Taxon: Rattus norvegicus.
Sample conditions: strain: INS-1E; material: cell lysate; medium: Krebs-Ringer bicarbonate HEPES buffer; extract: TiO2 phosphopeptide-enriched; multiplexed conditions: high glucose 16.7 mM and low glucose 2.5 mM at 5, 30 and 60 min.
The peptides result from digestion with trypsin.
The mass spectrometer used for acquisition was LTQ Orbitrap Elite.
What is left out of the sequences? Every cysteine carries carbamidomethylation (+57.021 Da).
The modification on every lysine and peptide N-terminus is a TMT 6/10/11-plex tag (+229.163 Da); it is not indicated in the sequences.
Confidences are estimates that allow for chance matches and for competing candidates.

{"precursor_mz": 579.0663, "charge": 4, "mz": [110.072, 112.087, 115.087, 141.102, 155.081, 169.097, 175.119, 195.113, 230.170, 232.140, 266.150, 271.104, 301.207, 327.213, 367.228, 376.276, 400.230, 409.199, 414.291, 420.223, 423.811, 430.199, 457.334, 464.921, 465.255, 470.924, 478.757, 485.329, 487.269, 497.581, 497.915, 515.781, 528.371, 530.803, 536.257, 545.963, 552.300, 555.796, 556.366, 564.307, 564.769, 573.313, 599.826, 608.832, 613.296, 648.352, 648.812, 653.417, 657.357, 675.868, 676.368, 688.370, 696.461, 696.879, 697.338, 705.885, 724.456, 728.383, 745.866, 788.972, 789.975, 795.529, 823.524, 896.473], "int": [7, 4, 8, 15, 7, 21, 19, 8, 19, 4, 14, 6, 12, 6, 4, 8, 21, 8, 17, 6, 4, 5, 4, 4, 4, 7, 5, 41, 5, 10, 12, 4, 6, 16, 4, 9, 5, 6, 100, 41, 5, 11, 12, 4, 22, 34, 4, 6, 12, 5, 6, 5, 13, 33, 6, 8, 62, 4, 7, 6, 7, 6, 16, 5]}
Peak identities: 175.119 -> y1, 400.230 -> y3, 536.257 -> y9 2+, 564.769 -> y10 2+, 613.296 -> y11 2+, 409.199 -> y11 3+, 648.812 -> y12 2+, 697.338 -> y13 2+, 745.866 -> y14 2+, 497.581 -> y14 3+, 301.207 -> b1, 414.291 -> b2, 485.329 -> b3, 556.366 -> b4, 653.417 -> b5, 724.456 -> b6, 823.524 -> b7, 430.199 -> y7-H2O 2+, 487.269 -> y9-H3PO4 2+, 515.781 -> y10-H3PO4 2+, 564.307 -> y11-H3PO4 2+, 599.826 -> y12-H3PO4 2+, 648.352 -> y13-H3PO4 2+, 696.879 -> y14-H3PO4 2+, 457.334 -> a3, 528.371 -> a4, 696.461 -> a6, 795.529 -> a7, 141.102 -> int AP-CO, 155.081 -> int PG, 169.097 -> int AP, 195.113 -> int PP, 266.150 -> int PPA, 420.223 -> int PPAPG, 112.087 -> imm. R-NH3, 230.170 -> intact tag, 497.915 -> y14 3+ iso1
Proposed peptide: ALAAPAVPPAPGPPGPRS(ph)PQR (secure, 99%)
Formula: C98[13C]4H167N29[15N]O29P
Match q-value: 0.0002
Protein: non-specific serine/threonine protein kinase (Pak4, F7FL63)
Neutral mass: 2312.236 Da
Stretches of unproven order: P13-S18, P19-Q20